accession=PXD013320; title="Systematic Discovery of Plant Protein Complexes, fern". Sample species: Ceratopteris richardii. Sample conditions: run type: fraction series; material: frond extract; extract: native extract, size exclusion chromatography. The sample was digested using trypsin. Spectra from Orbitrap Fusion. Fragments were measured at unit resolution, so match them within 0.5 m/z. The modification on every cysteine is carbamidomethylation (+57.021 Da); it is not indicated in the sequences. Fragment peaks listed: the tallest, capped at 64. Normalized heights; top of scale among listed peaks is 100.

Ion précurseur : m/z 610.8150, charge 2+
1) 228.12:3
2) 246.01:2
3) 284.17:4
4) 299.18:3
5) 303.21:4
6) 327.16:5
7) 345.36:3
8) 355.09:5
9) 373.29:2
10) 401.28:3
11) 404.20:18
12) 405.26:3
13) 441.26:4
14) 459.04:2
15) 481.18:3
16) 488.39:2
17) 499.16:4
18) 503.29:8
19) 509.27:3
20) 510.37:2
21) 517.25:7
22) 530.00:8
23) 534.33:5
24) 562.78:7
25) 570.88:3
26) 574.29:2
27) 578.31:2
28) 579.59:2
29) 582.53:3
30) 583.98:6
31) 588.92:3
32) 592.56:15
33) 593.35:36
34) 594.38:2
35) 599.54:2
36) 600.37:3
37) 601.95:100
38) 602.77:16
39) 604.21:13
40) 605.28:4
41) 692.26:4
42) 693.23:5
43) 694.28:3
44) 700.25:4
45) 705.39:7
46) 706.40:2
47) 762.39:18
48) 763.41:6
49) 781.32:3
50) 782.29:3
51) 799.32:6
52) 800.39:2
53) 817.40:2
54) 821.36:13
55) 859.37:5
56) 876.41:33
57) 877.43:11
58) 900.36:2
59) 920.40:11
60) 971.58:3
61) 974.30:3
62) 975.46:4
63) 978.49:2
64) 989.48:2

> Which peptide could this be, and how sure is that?
SGTVNGTTVTAGR [99%]

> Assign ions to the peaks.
{"228.12": "b3-H2O", "246.01": "b3", "303.21": "y3", "327.16": "b4-H2O", "404.20": "y4", "405.26": "y4 M+1", "441.26": "b5-H2O", "499.16": "b6-NH3", "503.29": "y5", "601.95": "parent-H2O++", "604.21": "y6", "605.28": "y6 M+1", "700.25": "b8-H2O", "705.39": "y7", "706.40": "y7 M+1", "762.39": "y8", "763.41": "y8 M+1", "799.32": "b9-H2O", "817.40": "b9", "859.37": "y9-NH3", "876.41": "y9", "877.43": "y9 M+1", "900.36": "b10-H2O", "975.46": "y10", "989.48": "b11"}

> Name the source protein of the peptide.
GDSL esterase/lipase (KP509_35G066200, A0A8T2QHL0), residues 404 to 416 (other genes whose proteins hold it: 3).